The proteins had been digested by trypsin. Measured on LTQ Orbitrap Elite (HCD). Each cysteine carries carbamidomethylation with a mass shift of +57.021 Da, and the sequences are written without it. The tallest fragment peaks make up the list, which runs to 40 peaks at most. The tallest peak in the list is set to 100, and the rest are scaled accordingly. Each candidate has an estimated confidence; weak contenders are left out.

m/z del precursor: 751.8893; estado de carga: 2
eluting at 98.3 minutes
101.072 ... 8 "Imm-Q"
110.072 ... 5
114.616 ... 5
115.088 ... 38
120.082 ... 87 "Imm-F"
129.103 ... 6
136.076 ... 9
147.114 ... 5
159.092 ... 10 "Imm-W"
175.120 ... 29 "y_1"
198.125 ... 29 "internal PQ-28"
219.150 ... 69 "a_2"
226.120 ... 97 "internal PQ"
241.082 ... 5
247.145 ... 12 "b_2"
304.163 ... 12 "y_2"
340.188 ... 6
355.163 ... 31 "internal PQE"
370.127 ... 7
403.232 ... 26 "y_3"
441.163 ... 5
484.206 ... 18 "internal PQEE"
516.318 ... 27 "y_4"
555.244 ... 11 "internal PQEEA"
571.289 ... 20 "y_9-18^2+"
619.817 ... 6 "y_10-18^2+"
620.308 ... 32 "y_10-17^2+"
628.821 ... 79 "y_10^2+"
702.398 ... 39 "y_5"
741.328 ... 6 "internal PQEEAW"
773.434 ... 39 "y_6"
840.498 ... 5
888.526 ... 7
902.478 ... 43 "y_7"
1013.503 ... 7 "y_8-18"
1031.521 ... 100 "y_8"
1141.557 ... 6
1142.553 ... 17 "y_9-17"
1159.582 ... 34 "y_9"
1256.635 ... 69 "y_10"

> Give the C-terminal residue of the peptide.
It is arginine (R).

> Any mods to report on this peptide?
No modifications to list.

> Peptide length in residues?
12 residues long.

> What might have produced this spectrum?
FVPQEEAWIVER
Certainty: confident
Runners-up: -

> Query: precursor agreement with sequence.
The calculated m/z equals 751.8855; accordingly, the error equals +5.0 ppm.

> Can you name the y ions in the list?
y1, y2, y3, y4, y5, y6, y7, y8, y9 and y10.